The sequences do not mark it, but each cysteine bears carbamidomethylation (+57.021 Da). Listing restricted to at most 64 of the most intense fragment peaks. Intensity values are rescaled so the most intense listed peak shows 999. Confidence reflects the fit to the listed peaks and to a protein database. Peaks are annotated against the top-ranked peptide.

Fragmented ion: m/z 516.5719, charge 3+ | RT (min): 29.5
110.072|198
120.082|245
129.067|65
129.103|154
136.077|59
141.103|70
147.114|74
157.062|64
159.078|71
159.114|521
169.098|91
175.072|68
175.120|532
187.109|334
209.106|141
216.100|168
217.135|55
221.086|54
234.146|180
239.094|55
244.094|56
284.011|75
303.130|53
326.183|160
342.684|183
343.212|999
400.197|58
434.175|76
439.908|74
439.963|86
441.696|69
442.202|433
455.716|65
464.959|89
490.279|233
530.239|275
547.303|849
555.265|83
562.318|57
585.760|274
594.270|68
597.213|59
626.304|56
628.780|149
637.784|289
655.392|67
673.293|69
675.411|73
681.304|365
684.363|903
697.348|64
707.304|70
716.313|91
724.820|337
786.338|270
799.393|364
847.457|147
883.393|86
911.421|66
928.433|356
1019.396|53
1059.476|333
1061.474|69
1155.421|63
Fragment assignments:
  110.072 Imm-H
  120.082 Imm-F
  157.062 SS-18 internal
  159.114 a2
  169.098 b2-18
  175.072 SS internal
  175.120 y1
  187.109 b2
  216.100 SQ internal
  303.130 SSQ internal
  326.183 y3-17
  342.684 y6^2
  343.212 y3
  400.197 y7^2
  434.175 SSQM internal
  455.716 y8-18^2
  490.279 y4
  530.239 y9^2
  547.303 y5
  585.760 y10-17^2
  594.270 y10^2
  628.780 y11-18^2
  637.784 y11^2
  681.304 y12^2
  684.363 y6
  716.313 y13-17^2
  724.820 y13^2
  799.393 y7
  928.433 y8
  1059.476 y9
Best hit: VSSSQMEDHGFPAR
Confidence: confident
PTMs: none | Chemical formula: C64H98N20O23S | Calculated monoisotopic mass: 1546.6834 Da | Mass error: +6.7 ppm | Protein match: Uncharacterized protein C10orf55 (C10orf55, Q5SWW7) | Residues: 75-88 | Organism: Homo sapiens | Residues whose order the peaks leave open: P12-A13

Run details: Taxonomy: Homo sapiens. Fragmentation: HCD.